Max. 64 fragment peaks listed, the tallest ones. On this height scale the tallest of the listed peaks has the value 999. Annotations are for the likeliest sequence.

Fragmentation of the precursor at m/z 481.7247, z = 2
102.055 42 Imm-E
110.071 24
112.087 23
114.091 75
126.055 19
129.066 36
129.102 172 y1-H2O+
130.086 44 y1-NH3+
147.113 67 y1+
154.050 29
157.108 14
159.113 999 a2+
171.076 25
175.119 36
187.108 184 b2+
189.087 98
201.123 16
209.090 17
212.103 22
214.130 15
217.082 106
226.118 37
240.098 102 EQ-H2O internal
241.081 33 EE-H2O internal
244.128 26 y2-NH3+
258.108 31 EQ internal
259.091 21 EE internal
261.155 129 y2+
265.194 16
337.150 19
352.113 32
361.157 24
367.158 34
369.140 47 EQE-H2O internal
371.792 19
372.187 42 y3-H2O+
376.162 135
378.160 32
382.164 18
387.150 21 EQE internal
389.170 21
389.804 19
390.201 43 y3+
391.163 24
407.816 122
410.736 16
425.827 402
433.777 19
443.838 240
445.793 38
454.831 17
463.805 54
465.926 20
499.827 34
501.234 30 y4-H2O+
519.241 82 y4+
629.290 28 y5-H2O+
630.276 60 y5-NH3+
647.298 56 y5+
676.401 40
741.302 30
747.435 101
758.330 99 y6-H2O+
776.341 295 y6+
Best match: SVEQEENK, probability 0.99
Modified residues: none; Calculated mass: 961.4353 Da; Intensity explained: 56%; Backbone bonds with an ion: 6 of 7; Observed mass: 961.435 Da; Residues whose order the peaks leave open: S1-V2

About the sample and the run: Sample species: Homo sapiens. The sample: material: cell line; strain: DOV13. Digest: trypsin. Fragmentation | HCD.